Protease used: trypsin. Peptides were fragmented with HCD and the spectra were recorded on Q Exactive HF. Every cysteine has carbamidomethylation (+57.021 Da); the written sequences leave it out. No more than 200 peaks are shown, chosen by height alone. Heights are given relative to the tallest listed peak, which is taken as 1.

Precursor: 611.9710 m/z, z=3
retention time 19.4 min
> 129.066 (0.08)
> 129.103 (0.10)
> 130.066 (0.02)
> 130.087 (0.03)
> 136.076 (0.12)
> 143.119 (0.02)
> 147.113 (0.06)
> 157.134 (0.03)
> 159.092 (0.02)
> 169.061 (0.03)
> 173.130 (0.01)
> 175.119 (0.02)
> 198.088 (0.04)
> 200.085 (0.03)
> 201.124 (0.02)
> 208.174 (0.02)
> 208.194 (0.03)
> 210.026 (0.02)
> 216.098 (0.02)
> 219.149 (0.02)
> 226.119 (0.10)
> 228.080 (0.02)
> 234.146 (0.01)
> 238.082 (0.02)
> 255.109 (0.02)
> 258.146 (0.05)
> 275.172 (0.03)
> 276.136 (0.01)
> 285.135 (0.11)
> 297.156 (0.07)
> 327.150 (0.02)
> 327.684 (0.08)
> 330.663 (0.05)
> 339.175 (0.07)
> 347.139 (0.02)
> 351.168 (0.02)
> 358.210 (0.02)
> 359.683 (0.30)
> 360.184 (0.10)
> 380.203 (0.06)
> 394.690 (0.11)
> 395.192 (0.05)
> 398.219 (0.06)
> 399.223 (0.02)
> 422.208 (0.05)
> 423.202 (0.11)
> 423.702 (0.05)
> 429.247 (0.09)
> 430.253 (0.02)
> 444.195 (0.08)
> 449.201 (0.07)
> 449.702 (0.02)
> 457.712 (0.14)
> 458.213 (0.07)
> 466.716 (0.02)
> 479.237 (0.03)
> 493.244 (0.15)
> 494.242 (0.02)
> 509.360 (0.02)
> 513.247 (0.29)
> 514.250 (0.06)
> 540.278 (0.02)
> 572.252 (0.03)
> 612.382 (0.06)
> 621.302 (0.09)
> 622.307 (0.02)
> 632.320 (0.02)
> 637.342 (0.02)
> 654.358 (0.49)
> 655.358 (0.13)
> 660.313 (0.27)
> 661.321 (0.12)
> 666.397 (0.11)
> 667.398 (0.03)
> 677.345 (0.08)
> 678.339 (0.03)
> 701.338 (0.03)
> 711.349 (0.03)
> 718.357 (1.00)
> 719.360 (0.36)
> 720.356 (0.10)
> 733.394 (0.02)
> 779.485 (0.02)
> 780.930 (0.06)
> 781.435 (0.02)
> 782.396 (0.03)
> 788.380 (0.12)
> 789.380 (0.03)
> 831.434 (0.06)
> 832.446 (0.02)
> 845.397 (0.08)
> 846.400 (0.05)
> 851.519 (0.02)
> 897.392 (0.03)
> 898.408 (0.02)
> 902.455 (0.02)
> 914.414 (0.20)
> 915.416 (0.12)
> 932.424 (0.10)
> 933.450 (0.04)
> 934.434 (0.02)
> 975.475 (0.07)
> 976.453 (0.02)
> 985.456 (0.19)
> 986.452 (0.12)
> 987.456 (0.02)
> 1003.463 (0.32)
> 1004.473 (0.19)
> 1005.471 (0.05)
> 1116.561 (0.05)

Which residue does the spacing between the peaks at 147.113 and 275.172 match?
A residue mass of 128.059, that of glutamine (Q), matches the observed gap of 128.059.

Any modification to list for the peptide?
Yes. Modification(s): oxidation on M14.

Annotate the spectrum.
718.357 -> y6; 654.358 -> y6-CH4SO; 719.360 -> y6 M+1; 1003.463 -> b9; 359.683 -> y6++; 513.247 -> b4; 660.313 -> b5; 914.414 -> b8-H2O; 1004.473 -> b9 M+1; 985.456 -> b9-H2O; 493.244 -> y4; 457.712 -> b8-H2O++; 655.358 -> y6-CH4SO M+1; 788.380 -> b6; 915.416 -> b8-H2O M+1; 986.452 -> b9-H2O M+1; 661.321 -> b5 M+1; 423.202 -> b7++; 394.690 -> b6++; 285.135 -> b2; 129.103 -> y1-H2O; 226.119 -> int PQ; 932.424 -> b8; 360.184 -> y6++ M+1; 429.247 -> y4-CH4SO; 621.302 -> y5; 845.397 -> b7; 327.684 -> y6-CH4SO++; 444.195 -> int PQAM(+15.99); 297.156 -> int PQA; 975.475 -> a9; 458.213 -> b8-H2O++ M+1; 147.113 -> y1; 514.250 -> b4 M+1; 398.219 -> b3; 831.434 -> y7; 258.146 -> y2-NH3; 422.208 -> y3; 423.702 -> b7++ M+1; 330.663 -> b5++; 846.400 -> b7 M+1; 1005.471 -> b9 M+2; 1116.561 -> b10; 395.192 -> b6++ M+1; 198.088 -> int GSA-H2O; 701.338 -> y6-NH3; 789.380 -> b6 M+1; 130.087 -> y1-NH3; 572.252 -> int PQAM(+15.99)Q; 275.172 -> y2; 632.320 -> a5; 351.168 -> y6-NH3++; 987.456 -> b9-H2O M+2; 622.307 -> y5 M+1; 430.253 -> y4-CH4SO M+1; 399.223 -> b3 M+1; 466.716 -> b8++; 358.210 -> y3-CH4SO; 216.098 -> int GSA; 347.139 -> int QAM(+15.99); 276.136 -> int FQ

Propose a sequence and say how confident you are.
1. HFLDFQGSAIPQAM(+15.99)QK - secure, 99%

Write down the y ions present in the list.
y1, y2, y3, y4, y5, y6 and y7.